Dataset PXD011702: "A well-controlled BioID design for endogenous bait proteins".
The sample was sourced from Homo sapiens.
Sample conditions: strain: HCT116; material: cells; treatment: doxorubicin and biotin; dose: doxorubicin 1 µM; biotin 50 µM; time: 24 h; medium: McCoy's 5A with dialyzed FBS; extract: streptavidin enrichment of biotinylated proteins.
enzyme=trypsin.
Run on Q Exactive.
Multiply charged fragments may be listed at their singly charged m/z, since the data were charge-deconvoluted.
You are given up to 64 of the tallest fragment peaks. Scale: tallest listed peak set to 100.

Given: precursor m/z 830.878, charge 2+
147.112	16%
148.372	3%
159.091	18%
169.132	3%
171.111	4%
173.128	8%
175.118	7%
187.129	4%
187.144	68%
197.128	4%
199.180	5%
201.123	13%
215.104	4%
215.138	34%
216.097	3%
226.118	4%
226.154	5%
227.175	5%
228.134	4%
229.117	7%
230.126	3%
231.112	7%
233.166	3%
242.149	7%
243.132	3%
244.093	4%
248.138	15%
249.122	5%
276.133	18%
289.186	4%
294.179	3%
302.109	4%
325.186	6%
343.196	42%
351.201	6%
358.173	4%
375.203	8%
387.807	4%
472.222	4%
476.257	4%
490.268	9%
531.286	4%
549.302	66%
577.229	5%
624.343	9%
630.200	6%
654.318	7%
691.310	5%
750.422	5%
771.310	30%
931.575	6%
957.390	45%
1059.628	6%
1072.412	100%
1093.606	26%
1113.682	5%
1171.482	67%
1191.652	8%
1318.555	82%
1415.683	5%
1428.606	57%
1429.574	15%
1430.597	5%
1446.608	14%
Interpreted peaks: 147.112 y1 +K; 294.179 y2 +F; 351.201 y3 +G; 549.302 y5 +PT; 771.310 y6 +C[Cysteinyl]; 957.390 y7 +W; 1072.412 y8 +D; 1171.482 y9 +V; 1318.555 y10 +F; 1446.608 y11 +Q; 215.138 b2 +TI; 343.196 b3 +Q; 490.268 b4 +F; 531.286 y5-H2O; 1428.606 y11-H2O; 1429.574 y11-NH3; 197.128 b2-H2O; 325.186 b3-H2O; 187.144 a2; 215.104 int(VD); 242.149 int(IQ); 248.138 int(QF-CO); 276.133 int(QF); 302.109 int(DW); 375.203 int(QFV); 159.091 immonium W
Likeliest peptide: TIQFVDWC[Cysteinyl]PTGFK (90%)
Elemental formula: C76H109N17O21S2; Calculated mass: 1659.7425 Da; Intensity explained: 77%; Backbone bonds with an ion: 10 of 12; Observed mass: 1659.741 Da; Residues whose order the peaks leave open: T1-I2, P9-T10